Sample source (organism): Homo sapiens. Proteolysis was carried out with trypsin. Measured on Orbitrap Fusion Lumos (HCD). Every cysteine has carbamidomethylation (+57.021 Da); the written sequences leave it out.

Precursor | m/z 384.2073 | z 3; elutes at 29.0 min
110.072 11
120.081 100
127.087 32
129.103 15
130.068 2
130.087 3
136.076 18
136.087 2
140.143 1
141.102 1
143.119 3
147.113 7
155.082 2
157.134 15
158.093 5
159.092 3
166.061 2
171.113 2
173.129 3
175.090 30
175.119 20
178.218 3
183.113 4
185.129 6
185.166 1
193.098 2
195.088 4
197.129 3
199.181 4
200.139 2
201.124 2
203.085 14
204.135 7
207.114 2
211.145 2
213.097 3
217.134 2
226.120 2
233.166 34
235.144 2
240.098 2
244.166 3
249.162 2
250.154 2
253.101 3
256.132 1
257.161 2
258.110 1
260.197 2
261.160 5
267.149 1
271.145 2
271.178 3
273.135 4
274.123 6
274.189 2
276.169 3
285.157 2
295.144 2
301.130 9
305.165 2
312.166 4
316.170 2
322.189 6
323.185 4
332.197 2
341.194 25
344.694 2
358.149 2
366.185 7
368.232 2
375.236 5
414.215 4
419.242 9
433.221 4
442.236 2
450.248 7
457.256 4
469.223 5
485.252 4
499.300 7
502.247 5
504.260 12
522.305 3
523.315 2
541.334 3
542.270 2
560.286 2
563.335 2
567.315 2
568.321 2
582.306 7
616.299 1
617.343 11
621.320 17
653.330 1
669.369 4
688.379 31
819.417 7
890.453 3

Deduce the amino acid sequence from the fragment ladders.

Taking the precursor at m/z 384.2073 with its charge of 3+, we get a neutral mass of 1149.600 Da.

Reading from the C-terminal end, the y series starts at water plus a proton (19.018):
y1 147.113: +128.095 = K
y2 204.135: +57.022 = G
y3 341.194: +137.059 = H
y4 504.260: +163.066 = Y
y5 617.343: +113.083 = L/I
y6 688.379: +71.036 = A
y7 819.417: +131.038 = M
y8 890.453: +71.036 = A
Mass difference, last y ion to MH+: 260.15 = a gap consistent with F + L/I

b series, read from the N-terminus, starting from a proton (1.007):
b2 261.160: +260.153 = a gap consistent with F + L/I
b3 332.197: +71.037 = A

Partial sequence: [260.153 Da]AMALYHGK. Mass does not tell L from I, so L stands for either.

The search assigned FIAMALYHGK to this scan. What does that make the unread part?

260.153: FI, 260.152 by calculation
Whole peptide: calculated 1149.600 Da, measured 1149.600.

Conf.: 99%
Marked peaks: 120.081 imm. F; 233.166 a2; 688.379 y6; 175.090 int. AM-CO; 341.194 y3; 136.076 imm. Y; 129.103 y1-H2O; 157.134 int. IA-CO; 203.085 int. AM; 504.260 y4; 617.343 y5; 110.072 imm. H; 301.130 int. YH; 147.113 y1; 819.417 y7; 204.135 y2; 185.129 int. IA; 274.123 int. AMA; 261.160 b2; 485.252 int. ALYH; 195.088 int. HG; 414.215 int. LYH; 323.185 y3-H2O; 273.135 int. YH-CO; 890.453 y8; 130.087 y1-NH3; 332.197 b3; 344.694 y6++; 358.149 int. YHG; 316.170 int. IAM